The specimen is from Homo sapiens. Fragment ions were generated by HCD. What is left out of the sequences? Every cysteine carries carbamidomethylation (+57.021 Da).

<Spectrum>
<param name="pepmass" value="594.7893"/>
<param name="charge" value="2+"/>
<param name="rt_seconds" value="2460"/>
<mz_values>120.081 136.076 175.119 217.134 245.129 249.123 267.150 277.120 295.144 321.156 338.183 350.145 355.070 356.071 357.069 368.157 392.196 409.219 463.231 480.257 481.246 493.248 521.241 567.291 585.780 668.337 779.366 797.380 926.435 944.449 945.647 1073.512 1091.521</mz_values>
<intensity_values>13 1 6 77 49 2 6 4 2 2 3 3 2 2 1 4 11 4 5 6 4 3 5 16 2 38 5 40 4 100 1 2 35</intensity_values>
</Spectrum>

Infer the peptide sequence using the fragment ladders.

The uncharged mass of the precursor at m/z 594.7893 (2+) is 1187.564 Da.

y ladder as read from the C-terminus, with water plus a proton (19.018) as the base:
y1 175.119: +156.101 = R
y2 338.183: +163.064 = Y
y3 409.219: +71.036 = A
y4 480.257: +71.038 = A
y5 567.291: +87.034 = S
y6 668.337: +101.046 = T
y7 797.380: +129.043 = E
y8 944.449: +147.069 = F
y9 1091.521: +147.072 = F
From the last y ion to the intact peptide (MH+): 97.05 = P

b series, N-terminal residue first, counted from a proton (1.007):
b2 245.129: +244.122 = tentatively F + P, or L/I + M, order unknown
b3 392.196: +147.067 = F
b4 521.241: +129.045 = E

Matched to PFFETSAAYR, 1187.561 Da calc.

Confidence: 99%
Fragment ions: {"immonium F": 120.081, "immonium Y": 136.076, "y(1)": 175.119, "a(2)": 217.134, "b(2)": 245.129, "internal FE-CO": 249.123, "internal FF-CO": 267.150, "internal FE": 277.120, "internal FF": 295.144, "y(2)-NH3": 321.156, "y(2)": 338.183, "b(3)": 392.196, "y(3)": 409.219, "y(4)-NH3": 463.231, "y(4)": 480.257, "a(4)": 493.248, "b(4)": 521.241, "y(5)": 567.291, "parent-H2O 2+": 585.780, "y(6)": 668.337, "y(7)-H2O": 779.366, "y(7)": 797.380, "y(8)-H2O": 926.435, "y(8)": 944.449, "y(9)-H2O": 1073.512, "y(9)": 1091.521}